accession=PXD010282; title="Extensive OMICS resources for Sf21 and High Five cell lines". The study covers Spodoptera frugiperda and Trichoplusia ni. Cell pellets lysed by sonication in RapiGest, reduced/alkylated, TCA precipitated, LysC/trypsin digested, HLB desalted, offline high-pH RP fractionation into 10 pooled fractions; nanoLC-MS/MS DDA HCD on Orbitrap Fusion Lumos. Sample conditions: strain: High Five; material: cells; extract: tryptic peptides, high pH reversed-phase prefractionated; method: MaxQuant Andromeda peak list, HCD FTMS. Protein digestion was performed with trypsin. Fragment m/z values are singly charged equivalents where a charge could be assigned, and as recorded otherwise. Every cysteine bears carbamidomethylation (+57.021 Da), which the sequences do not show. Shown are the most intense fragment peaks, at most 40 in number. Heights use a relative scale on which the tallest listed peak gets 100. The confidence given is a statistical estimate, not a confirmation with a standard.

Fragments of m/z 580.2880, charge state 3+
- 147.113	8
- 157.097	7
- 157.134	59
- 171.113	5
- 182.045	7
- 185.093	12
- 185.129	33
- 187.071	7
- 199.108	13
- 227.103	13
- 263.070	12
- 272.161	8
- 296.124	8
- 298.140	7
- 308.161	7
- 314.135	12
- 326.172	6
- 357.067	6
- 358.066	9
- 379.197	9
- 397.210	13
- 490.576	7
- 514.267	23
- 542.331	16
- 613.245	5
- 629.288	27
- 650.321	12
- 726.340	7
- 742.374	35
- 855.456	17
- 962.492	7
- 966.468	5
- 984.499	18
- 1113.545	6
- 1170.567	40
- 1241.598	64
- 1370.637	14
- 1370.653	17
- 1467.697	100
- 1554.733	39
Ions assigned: y1 +K at 147.113, y4 +HTE at 514.267, y5 +D at 629.288, y6 +I at 742.374, y7 +I at 855.456, y8 +E at 984.499, y9 +E at 1113.545, y10 +G at 1170.567, y11 +A at 1241.598, y12 +E at 1370.637, y13 +P at 1467.697, y14 +S at 1554.733, b2 +AL at 185.129, b3 +S at 272.161, a2 at 157.134, int SP-CO at 157.097, int SP at 185.093, int GE at 187.071, int PE-CO at 199.108, int PE at 227.103, int SPE-H2O at 296.124, int PEA at 298.140, int SPE at 314.135, int PEAGEE at 613.245
Suggested sequence: ALSPEAGEEIIDHTEK, firm
Formula: C74H119N19O29; Theoretical neutral mass: 1737.8421 Da; Share of listed intensity explained: 80%; Cleavages seen: 12 of 15; Protein match: Importin subunit alpha (LOC113498599, A0A7E5W2I6); Species: Trichoplusia ni; Observed mass: 1737.842 Da; Residues the ladder does not order: A1-L2, H13-E15